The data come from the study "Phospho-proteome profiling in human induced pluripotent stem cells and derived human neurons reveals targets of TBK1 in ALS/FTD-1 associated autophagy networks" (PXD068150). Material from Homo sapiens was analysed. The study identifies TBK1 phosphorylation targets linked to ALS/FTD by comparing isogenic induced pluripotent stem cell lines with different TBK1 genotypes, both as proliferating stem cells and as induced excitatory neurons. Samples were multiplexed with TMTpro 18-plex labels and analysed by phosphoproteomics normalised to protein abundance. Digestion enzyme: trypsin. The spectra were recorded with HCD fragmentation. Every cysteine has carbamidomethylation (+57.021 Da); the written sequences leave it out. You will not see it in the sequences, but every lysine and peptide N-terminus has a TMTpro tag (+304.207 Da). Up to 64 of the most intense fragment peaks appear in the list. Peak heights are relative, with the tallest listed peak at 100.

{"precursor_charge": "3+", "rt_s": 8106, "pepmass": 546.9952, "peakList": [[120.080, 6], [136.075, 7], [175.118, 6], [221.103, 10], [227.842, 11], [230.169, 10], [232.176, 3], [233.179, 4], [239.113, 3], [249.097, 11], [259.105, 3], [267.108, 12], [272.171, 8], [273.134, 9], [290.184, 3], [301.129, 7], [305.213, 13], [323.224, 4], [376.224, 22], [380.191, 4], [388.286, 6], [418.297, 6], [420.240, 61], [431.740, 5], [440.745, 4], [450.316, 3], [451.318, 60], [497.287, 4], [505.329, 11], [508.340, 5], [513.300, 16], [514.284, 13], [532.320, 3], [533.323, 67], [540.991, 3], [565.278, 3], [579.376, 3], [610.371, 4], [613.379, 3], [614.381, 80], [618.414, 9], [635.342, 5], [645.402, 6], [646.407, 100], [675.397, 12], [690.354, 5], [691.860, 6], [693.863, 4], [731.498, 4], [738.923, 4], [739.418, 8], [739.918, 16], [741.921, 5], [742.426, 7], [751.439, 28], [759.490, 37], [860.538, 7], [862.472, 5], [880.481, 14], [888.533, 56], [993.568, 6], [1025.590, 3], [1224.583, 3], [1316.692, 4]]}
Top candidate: DILIEHYK (firm, 99%)
Modifications: only the fixed ones
Calculated monoisotopic mass: 1637.9638 Da
Error: -0.0 ppm
Explained intensity: 77%
Cleavages seen: 7 of 7
Observed mass: 1637.964 Da
Order taken from the database: none
Annotation: 646.407 = b3, 614.381 = y2, 533.323 = b2, 420.240 = b1, 451.318 = y1, 888.533 = b5, 759.490 = b4, 751.439 = y3, 376.224 = y3++, 513.300 = b6++, 880.481 = y4, 305.213 = cleaved tag, 267.108 = internal-EH, 505.329 = a2, 249.097 = internal-EH-H2O, 273.134 = internal-HY-CO, 618.414 = a3, 136.075 = imm. Y, 301.129 = internal-HY, 860.538 = a5, 993.568 = y5, 431.740 = y4-H2O++, 862.472 = y4-H2O, 440.745 = y4++, 731.498 = a4, 380.191 = internal-IEH, 610.371 = y7++, 497.287 = y5++, 540.991 = prec-H2O+++, 239.113 = internal-EH-CO, 1025.590 = b6